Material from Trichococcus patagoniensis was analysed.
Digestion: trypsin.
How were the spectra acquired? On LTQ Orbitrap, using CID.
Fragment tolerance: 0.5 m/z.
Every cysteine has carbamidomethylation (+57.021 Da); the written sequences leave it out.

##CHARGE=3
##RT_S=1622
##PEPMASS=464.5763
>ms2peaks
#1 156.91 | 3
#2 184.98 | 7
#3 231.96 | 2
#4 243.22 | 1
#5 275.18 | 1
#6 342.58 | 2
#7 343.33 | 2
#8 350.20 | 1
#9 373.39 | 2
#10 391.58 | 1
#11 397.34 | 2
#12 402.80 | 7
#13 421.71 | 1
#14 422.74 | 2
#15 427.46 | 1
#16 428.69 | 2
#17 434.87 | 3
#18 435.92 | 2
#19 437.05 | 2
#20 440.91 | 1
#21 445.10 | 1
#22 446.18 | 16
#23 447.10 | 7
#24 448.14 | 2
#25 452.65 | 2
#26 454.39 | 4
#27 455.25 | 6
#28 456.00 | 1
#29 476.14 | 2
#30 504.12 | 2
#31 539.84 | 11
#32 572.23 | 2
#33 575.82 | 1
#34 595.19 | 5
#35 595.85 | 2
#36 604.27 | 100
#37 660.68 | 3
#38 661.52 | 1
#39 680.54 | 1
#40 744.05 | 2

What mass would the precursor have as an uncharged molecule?
It is 1390.707 Da, since (m/z − 1.00728) × 3 gives that value.

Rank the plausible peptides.
ALEAIM(+15.99)DELDKK
Probability correct: 0.99
Could also be: none close

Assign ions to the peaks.
y9 2+ 539.84; y10 2+ 604.27; b2 184.98